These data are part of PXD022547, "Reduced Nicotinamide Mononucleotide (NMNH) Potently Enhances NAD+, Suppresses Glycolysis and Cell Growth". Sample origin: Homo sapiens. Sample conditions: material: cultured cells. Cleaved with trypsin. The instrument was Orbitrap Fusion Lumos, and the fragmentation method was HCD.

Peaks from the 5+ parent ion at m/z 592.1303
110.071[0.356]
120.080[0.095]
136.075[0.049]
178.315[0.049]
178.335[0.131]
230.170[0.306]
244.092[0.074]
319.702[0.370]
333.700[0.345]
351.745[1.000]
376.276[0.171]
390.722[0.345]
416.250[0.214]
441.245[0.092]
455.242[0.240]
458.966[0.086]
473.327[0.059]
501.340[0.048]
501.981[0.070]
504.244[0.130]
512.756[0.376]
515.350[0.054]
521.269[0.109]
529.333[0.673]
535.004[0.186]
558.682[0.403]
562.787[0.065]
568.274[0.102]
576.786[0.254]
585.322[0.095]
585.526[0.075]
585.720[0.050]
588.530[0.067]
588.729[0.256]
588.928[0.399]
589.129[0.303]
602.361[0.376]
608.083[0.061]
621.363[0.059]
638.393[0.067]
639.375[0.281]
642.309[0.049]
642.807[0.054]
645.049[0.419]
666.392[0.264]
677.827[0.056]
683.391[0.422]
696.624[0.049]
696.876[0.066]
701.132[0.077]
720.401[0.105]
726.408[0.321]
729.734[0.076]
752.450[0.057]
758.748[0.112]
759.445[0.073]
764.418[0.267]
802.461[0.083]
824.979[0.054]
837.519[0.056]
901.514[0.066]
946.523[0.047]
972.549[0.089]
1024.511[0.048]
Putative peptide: (+229.16)-WLHNEDQMAVEK(+229.16)LSDGIRK(+229.16)
Conf.: 0.99
Competing matches: none close
PTMs: a TMT 6/10/11-plex tag on the N-terminus, a TMT 6/10/11-plex tag on K12 and a TMT 6/10/11-plex tag on K19
Formula: C122[13C]12H217N32[15N]3O37S
Monoisotopic mass: 2955.6209 Da
Intensity explained: 77%
Backbone bonds with an ion: 13 of 18
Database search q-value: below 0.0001
Species: Homo sapiens
Peak labels: 110.071 = imm. H | 230.170 = cleaved tag | 244.092 = int. NE | 333.700 = b(3)²⁺ | 351.745 = y(4)²⁺ | 376.276 = y(1) | 390.722 = b(4)²⁺ | 416.250 = b(1) | 455.242 = b(5)²⁺ | 458.966 = y(8)³⁺ | 501.340 = a(2) | 501.981 = y(9)³⁺ | 504.244 = b(6)-NH3²⁺ | 512.756 = b(6)²⁺ | 515.350 = y(2)-NH3 | 529.333 = b(2) | 535.004 = y(10)³⁺ | 558.682 = y(11)³⁺ | 568.274 = b(7)-NH3²⁺ | 576.786 = b(7)²⁺ | 588.530 = p-H2O⁵⁺ | 588.729 = p-NH3⁵⁺ | 588.928 = p-NH3⁵⁺ iso1 | 589.129 = p-NH3⁵⁺ iso2 | 602.361 = y(12)³⁺ | 638.393 = a(3) | 642.309 = b(8)²⁺ | 642.807 = b(8)²⁺ iso1 | 645.049 = y(13)³⁺ | 666.392 = b(3) | 677.827 = b(9)²⁺ | 683.391 = y(14)³⁺ | 726.408 = y(15)³⁺ | 764.418 = y(16)³⁺ | 837.519 = y(11)²⁺ | 1024.511 = b(6)